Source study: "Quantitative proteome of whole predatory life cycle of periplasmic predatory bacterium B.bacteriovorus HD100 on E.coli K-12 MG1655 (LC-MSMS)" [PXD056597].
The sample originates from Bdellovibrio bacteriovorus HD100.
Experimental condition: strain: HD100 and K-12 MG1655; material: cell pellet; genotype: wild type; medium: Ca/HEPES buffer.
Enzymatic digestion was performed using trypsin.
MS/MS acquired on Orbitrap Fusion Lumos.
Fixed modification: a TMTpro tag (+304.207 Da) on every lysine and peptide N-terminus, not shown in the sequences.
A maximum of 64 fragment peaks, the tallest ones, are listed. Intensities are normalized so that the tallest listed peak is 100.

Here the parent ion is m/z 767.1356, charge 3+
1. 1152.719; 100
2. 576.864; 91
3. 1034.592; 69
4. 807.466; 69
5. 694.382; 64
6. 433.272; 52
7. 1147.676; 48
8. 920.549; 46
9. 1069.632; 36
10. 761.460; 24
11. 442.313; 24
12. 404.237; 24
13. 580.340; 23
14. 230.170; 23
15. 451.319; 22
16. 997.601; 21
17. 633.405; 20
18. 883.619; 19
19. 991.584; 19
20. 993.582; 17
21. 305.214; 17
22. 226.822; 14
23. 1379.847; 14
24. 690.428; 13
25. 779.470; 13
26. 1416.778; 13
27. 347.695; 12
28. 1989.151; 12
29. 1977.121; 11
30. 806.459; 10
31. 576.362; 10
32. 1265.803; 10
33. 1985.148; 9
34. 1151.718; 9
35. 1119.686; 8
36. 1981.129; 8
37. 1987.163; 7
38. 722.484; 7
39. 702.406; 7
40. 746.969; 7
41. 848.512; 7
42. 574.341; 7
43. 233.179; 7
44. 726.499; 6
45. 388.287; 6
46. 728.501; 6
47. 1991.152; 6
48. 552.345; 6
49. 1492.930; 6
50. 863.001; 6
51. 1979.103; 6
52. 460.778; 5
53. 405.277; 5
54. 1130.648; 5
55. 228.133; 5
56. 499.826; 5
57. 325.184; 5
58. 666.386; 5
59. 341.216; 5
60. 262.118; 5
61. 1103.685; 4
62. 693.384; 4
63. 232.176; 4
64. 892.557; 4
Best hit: QFNLLNLPGDKK (99%)
Modified residues: only the fixed ones
Molecular formula: C87[13C]21H178N20[15N]6O27
Theoretical neutral mass: 2298.3881 Da
Mass error: -1.4 ppm
Intensity explained: 72%
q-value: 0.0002
From protein: Arginine N-succinyltransferase (astA, Q6MRF7)
Position in protein: 22-33
Protein's organism: Bdellovibrio bacteriovorus
Precursor neutral mass: 2298.385 Da
Residues whose order the peaks leave open: P8-G9
Assignments:
mz,ion
451.319,y1 +K
883.619,y2 +K
442.313,y2++
499.826,y3++ +D
1152.719,y5 +PG
576.864,y5++
1265.803,y6 +L
633.405,y6++
1379.847,y7 +N
690.428,y7++
1492.930,y8 +L
746.969,y8++
433.272,b1 +Q
580.340,b2 +F
694.382,b3 +N
807.466,b4 +L
920.549,b5 +L
1034.592,b6 +N
1147.676,b7 +L
1416.778,b10 +PGD
1130.648,b7-NH3
405.277,a1
552.345,a2
666.386,a3
779.470,a4
892.557,a5
1119.686,a7
761.460,prec-NH3+++
228.133,int NL
262.118,int FN
325.184,int NLP
341.216,int NLL
702.406,int PGDK
305.214,whole tag